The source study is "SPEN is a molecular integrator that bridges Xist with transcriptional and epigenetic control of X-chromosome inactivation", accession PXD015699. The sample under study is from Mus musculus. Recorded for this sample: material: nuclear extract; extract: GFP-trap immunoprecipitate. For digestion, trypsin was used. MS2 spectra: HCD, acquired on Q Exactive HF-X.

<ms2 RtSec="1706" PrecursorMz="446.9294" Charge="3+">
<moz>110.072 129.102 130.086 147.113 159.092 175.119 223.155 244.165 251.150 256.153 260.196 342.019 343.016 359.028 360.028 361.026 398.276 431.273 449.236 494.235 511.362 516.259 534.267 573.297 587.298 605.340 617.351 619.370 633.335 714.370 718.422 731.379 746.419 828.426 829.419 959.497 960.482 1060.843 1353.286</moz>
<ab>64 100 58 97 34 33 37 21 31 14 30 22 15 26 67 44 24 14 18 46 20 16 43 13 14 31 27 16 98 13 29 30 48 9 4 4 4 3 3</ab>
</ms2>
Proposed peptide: KAVVLPGGNATSPK - high, 90%
Elemental formula: C59H103N17O18
Calculated monoisotopic mass: 1337.7667 Da
Precursor error: -0.2 ppm
Bond coverage: 5 of 13
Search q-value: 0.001
Taxon: Mus musculus
Observed mass: 1337.766 Da
Ion assignments: [(129.10, "y1-H2O"), (130.09, "y1-NH3"), (147.11, "y1"), (244.17, "y2"), (398.28, "b4"), (511.36, "b5"), (731.38, "y8"), (828.43, "y9")]